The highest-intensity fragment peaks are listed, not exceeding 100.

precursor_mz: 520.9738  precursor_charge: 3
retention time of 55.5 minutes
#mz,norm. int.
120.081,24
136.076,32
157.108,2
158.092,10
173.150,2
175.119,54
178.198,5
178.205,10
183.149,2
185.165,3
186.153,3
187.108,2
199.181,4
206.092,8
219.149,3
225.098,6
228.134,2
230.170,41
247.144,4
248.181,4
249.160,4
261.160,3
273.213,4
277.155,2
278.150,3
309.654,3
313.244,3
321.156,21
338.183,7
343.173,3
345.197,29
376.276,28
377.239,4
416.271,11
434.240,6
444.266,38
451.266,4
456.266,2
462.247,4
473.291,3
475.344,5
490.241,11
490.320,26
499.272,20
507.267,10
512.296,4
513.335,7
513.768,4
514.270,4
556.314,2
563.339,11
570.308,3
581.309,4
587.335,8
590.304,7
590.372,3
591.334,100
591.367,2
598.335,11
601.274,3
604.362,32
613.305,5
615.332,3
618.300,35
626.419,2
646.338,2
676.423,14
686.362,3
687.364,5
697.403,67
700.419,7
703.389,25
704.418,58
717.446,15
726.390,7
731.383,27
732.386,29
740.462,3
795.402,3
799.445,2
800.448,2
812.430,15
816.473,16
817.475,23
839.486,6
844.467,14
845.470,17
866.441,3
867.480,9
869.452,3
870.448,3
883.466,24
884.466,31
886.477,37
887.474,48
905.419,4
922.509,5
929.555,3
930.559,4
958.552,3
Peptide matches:
1. REGFQLLLNNK[TMT6plex] (prob. 0.99)
Modifications: a TMT 6/10/11-plex tag on K11; Formula: C67[13C]4H118N19[15N]O19; Monoisotopic mass: 1559.8987 Da; Mass error: +0.6 ppm; Matched intensity: 26%; Bonds covered: 8 of 10; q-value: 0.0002; Protein match: Regulator of microtubule dynamics protein 3 (Rmdn3, Q3UJU9); Position in protein: 258-268; Protein's organism: Mus musculus; Residues the ladder does not order: R1-G3
Identified fragments: y1+ 376.276, y2+ 490.320, y3+ 604.362, y4+ 717.446, b3+ 343.173, b4+ 490.241, b5+ 618.300, b5++ 309.654, b6+ 731.383, b7+ 844.467, y2-NH3+ 473.291, y3-NH3+ 587.335, y4-NH3+ 700.419, b5-NH3+ 601.274, a4+ 462.247, a5+ 590.304, a6+ 703.389, a7+ 816.473, immonium F 120.081, cleaved tag 230.170

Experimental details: Biological source: Mus musculus. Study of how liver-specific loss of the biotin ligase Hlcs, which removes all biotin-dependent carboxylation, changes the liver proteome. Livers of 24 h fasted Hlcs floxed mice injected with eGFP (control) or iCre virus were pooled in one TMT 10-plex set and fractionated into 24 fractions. Sample conditions: run type: fraction series; material: liver; genotype: Hlcs floxed; time: 24 h fasted; tmt mix: eGFP-injected control and iCre-injected Hlcs liver knockout; fraction: 4. Peptides were generated by digestion with trypsin. Spectra were acquired by HCD fragmentation; the instrument was Orbitrap Fusion Lumos.